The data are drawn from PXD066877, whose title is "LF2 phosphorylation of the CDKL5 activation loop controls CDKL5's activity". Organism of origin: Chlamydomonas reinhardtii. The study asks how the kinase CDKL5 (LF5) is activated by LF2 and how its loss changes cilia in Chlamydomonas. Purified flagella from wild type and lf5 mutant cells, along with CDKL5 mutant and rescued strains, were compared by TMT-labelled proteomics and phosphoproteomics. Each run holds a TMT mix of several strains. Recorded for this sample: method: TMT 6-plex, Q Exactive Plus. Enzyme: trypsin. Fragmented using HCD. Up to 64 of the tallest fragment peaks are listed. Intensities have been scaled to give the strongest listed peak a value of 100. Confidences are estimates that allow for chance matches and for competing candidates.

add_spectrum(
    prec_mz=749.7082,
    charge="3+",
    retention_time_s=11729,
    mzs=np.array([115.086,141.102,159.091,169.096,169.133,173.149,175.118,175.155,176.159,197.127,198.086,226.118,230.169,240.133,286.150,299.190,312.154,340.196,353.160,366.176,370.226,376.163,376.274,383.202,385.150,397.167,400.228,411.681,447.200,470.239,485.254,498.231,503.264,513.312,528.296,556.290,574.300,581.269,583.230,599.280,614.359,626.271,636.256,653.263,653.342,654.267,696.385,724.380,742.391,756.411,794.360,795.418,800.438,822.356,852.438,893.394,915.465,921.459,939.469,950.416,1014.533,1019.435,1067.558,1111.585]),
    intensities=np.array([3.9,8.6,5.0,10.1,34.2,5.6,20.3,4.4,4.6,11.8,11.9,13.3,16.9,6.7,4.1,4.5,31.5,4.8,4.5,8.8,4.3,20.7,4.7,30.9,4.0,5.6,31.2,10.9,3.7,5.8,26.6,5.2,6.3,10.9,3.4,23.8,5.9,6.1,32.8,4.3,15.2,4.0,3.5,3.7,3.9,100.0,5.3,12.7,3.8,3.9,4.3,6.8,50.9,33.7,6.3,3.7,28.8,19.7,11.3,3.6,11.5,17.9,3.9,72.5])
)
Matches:
1) [TMT6plex]-S[Phospho]ADAPAAGSVPVDWTLPQR | confident
PTMs: a TMT 6/10/11-plex tag on the N-terminus and phosphorylation on S1
Precursor error: +4.1 ppm
Bond coverage: 14 of 18
Protein match: Trichohyalin-plectin-homology domain-containing protein (CHLRE_14g629200v5, A8IUX7)
Position in protein: 129-147
Taxon: Chlamydomonas reinhardtii
Neutral mass: 2246.103 Da
Order not shown by the fragments: A2-D3, P5-A6, S9-V10, P17-Q18
Identified fragments:
654.267,b4
1111.585,y9
800.438,y6
169.133,int(VP-CO)
822.356,b6
583.230,b3
312.154,int(PVD)
400.228,y3
383.202,y3-NH3
915.465,y7
485.254,b3-H3PO4
556.290,y9^2
175.118,y1
1019.435,b9-H2O
230.169,cleaved tag
614.359,y5
226.118,int(PQ)
724.380,b6-H3PO4
197.127,int(VP)
1014.533,y8
939.469,b9-H3PO4
513.312,y4
169.096,int(AP)
141.102,int(AP-CO)
795.418,b7-H3PO4
240.133,int(APA)
852.438,b8-H3PO4
397.167,b1
498.231,int(PVDW)
159.091,immonium W
794.360,a6
370.226,b2-H3PO4
599.280,int(PVDWT)
286.150,y2-NH3
626.271,a4
653.342,b5-H3PO4
893.394,b7
950.416,b8
636.256,b4-H2O